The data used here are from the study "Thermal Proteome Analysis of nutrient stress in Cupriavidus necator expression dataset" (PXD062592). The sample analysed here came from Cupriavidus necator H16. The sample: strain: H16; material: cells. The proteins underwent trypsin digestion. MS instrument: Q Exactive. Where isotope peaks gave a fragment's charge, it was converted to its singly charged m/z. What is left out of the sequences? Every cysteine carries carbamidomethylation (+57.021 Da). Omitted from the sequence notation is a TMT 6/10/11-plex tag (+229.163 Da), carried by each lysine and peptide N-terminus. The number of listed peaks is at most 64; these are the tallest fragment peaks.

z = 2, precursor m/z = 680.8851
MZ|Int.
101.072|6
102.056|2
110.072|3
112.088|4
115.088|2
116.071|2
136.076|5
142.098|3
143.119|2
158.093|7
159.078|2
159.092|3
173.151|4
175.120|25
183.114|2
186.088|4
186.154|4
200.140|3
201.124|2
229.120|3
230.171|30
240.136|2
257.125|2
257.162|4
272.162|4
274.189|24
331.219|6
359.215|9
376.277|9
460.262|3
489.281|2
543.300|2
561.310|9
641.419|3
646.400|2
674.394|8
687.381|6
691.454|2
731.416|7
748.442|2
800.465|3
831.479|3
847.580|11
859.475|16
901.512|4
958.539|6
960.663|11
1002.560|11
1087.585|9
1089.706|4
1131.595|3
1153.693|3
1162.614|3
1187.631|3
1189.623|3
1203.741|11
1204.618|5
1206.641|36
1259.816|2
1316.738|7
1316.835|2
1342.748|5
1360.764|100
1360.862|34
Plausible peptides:
- ETTIGQVEVR (confidence 0.99)
Formula: C55[13C]4H102N15[15N]O20
Precursor error: -0.3 ppm
Intensity explained: 60%
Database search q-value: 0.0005
Protein: Translation initiation factor IF-2 (infB, Q0K9B9)
Position in protein: 865-874
Neutral mass: 1359.756 Da
Peaks accounted for:
175.120 → y1
274.189 → y2
687.381 → y6
800.465 → y7
901.512 → y8
1002.560 → y9
359.215 → b1
460.262 → b2
561.310 → b3
674.394 → b4
731.416 → b5
859.475 → b6
958.539 → b7
1087.585 → b8
158.093 → y1-NH3
257.162 → y2-NH3
543.300 → b3-H2O
331.219 → a1
646.400 → a4
831.479 → a6
1360.764 → precursor
272.162 → int TIG
101.072 → Imm-Q
102.056 → Imm-E
112.088 → Imm-R-NH3
230.171 → whole tag